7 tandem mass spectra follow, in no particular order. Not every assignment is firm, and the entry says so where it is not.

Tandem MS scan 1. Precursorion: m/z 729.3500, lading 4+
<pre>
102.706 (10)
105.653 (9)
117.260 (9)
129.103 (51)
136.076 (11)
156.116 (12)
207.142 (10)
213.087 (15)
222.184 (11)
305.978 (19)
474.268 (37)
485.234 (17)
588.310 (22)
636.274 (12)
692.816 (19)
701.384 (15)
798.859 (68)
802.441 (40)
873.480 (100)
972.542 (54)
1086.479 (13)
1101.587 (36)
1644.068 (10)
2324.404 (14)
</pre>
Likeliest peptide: STKQDGDKSLSAVPDIGQC(+57.02)HQDELER as its M+1 isotope
Estimated probability: 60%
Assignments: 636.27 is y10²⁺ | 692.82 is y11²⁺ | 798.86 is y13²⁺ | 1086.48 is y8

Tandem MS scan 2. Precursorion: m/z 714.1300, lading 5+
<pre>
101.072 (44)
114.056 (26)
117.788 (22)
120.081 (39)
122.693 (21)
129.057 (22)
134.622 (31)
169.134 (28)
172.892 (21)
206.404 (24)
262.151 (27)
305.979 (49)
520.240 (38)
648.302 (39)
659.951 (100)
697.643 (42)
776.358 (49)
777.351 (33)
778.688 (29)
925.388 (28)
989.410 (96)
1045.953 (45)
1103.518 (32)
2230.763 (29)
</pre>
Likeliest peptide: LMAEREYGSC(+57.02)SHHYQQLLQSLEQGAQEESR as its M+2 isotope
Estimated probability: 50%
Alternatives: LMAEREYGSC(+57.02)SHHYQQLLQ(+0.98)SLEQGAQEESR as its M+1 isotope - 5%
A deamidated peptide is hard to tell from a heavier isotope of the unmodified one.
Assignments (top candidate): 101.07 is imm Q | 262.15 is y2 | 520.24 is y4 | 648.30 is y5 | 659.95 is b16³⁺ | 697.64 is b17³⁺ | 776.36 is y7 | 925.39 is b15²⁺ | 989.41 is b16²⁺ | 1045.95 is b17²⁺

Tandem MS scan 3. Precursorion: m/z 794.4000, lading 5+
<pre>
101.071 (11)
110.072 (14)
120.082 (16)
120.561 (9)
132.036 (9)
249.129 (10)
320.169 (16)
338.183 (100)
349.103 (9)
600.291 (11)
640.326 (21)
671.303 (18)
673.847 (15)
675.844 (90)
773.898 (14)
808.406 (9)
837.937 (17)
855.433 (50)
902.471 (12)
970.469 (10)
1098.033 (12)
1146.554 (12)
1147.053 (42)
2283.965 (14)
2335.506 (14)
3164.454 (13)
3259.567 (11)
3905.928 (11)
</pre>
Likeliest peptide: SIHLSDERNLNAPVQPFEDPEHMKNVIALAFDYR as its M+2 isotope
Estimated probability: 90%
Chemical formula: C176H269N49O54S
Matched intensity: 75%
Bond coverage: 9 of 33
From protein: Prolow-density lipoprotein receptor-related protein 1 (LRP1, Q07954)
Assignments: 101.07 is imm Q | 110.07 is imm H | 120.08 is imm F | 320.17 is b3-H2O | 338.18 is b3 | 640.33 is b11²⁺ | 671.30 is y5 | 675.84 is b12²⁺ | 773.90 is b14²⁺ | 837.94 is b15²⁺ | 855.43 is y7 | 902.47 is y15²⁺ | 1098.03 is y18²⁺ | 1146.55 is y19²⁺ | 1147.05 is y19²⁺ 13C

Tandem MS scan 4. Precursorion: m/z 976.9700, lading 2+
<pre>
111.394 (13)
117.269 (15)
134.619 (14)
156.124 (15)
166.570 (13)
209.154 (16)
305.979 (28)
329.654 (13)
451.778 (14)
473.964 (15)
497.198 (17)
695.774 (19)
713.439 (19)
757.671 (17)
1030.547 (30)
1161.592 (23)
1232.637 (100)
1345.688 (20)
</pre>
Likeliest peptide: YDGSGQIAMTTN(+0.98)LLSQPR
Estimated probability: 85%
Chemical formula: C82H133N23O30S
Matched intensity: 48%
Bond coverage: 5 of 17
From protein: Low-density lipoprotein receptor-related protein 2 (LRP2, P98164)
Assignments: 713.44 is y6 | 1030.55 is y9 | 1161.59 is y10 | 1232.64 is y11 | 1345.69 is y12

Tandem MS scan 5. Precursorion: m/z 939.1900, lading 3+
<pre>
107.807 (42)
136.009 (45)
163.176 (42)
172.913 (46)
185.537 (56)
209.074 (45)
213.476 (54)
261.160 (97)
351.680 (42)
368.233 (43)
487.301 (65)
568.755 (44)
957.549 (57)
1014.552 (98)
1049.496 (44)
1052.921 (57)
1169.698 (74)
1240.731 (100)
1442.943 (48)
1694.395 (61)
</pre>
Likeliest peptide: LFLASLAAAGSGTDAQVALVNEVKAALGR as its M+2 isotope
Estimated probability: 40%
Alternatives: LFLASLAAAGSGTDAQ(+0.98)VALVNEVKAALGR as its M+1 isotope - 20%
A deamidated peptide is hard to tell from a heavier isotope of the unmodified one.
Assignments (top candidate): 261.16 is b2 | 487.30 is y5 | 957.55 is y9 | 1169.70 is y11 | 1240.73 is y12

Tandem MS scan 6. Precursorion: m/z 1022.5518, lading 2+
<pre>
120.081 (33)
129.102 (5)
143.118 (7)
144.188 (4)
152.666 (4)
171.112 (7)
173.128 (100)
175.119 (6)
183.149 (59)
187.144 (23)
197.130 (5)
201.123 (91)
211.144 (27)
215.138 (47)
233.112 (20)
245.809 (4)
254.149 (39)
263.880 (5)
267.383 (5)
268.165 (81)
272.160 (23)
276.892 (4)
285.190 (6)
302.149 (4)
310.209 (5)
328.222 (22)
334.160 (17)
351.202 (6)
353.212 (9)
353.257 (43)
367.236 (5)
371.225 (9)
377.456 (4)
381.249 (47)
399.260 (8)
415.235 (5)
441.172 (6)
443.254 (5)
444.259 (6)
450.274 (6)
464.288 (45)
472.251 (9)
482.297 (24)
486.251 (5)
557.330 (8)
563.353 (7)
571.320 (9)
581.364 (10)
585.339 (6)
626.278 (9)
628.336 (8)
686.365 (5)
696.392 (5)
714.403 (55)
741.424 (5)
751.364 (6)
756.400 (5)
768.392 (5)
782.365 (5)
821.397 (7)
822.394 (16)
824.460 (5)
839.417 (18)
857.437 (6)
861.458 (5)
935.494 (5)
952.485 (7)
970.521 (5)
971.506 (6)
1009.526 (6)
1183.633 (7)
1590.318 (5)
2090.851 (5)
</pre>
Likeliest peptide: TLIANDGTALGVGFPIGITVD
Estimated probability: 99%
Chemical formula: C92H150N22O30
Matched intensity: 47%
Bond coverage: 10 of 20
From protein: Low-density lipoprotein receptor-related protein 2 (LRP2, P98164)
Assignments: 120.08 is imm F | 187.14 is a2 | 197.13 is b2-H2O | 215.14 is b2 | 233.11 is y2 | 254.15 is internal GIT-H2O | 268.17 is internal PIG | 272.16 is internal GIT | 302.15 is internal GFP | 310.21 is b3-H2O | 328.22 is b3 | 334.16 is y3 | 381.25 is b4-H2O | 399.26 is b4 | 415.24 is internal GFPI | 482.30 is internal PIGIT | 486.25 is y5-H2O | 581.36 is internal PIGITV | 628.34 is b6 | 696.39 is y7-H2O | 714.40 is y7 | 768.39 is b8-H2O | 839.42 is b9-H2O | 857.44 is b9 | 861.46 is y8 | 970.52 is b10 | 1009.53 is b11-H2O | 1183.63 is b13

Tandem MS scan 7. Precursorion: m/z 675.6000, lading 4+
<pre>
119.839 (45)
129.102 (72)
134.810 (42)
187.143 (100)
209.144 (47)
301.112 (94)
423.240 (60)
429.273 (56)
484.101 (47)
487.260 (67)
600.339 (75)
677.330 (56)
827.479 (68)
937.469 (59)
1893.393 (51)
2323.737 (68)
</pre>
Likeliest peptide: IYRANKYDGSGQIAMTTNLLSQPR as its M+2 isotope
Estimated probability: 60%
Assignments: 487.26 is y4 | 600.34 is y5 | 677.33 is b12²⁺ | 827.48 is y7

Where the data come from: The sample was taken from Homo sapiens. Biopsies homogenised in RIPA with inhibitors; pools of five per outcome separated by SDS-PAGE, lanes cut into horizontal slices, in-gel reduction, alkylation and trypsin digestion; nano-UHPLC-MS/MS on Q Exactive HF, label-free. Proteolysis: trypsin. The measurements were made on Q Exactive HF.